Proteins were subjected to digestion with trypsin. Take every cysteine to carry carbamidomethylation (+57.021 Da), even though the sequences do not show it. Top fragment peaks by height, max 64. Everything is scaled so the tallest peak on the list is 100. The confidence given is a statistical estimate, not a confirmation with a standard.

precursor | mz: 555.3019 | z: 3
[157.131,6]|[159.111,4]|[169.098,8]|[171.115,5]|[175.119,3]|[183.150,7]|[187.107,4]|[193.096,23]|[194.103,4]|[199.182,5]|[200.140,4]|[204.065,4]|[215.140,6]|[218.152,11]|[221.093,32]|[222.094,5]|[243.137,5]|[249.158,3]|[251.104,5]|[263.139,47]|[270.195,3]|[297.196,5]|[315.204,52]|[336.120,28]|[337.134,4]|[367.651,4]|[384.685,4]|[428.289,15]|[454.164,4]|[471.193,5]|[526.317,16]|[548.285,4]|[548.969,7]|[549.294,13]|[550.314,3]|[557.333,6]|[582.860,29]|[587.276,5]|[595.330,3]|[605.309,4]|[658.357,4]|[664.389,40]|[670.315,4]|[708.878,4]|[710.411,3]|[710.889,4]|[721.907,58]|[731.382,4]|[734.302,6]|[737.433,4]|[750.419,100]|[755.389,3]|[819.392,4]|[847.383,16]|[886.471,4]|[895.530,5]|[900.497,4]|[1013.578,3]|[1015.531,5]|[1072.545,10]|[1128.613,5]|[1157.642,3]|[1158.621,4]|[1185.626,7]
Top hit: YGDYIRPGALELPAK via the M+1 peak, probability 99%
Modified residues: none; Formula: C77H119N19O22; Explained intensity: 67%; Cleavages seen: 10 of 14; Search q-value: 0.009; Precursor neutral mass: 1662.884 Da (M+1 peak); Order not fixed by the main ion series: P7-L10, A14-K15
Peaks accounted for:
PA internal	169.098
a2	193.096
y2-H2O	200.140
LE-CO internal	215.140
y2	218.152
b2	221.093
b2 M+1	222.094
LE internal	243.137
IR internal	270.195
y3-H2O	297.196
y3	315.204
b3	336.120
b6++	384.685
y4	428.289
y10++	526.317
DYIR internal	548.285
precursor-H2O+++	548.969
precursor-NH3+++	549.294
y5	557.333
y11++	582.860
y12++	664.389
y13++	721.907
y14++	750.419
y9	895.530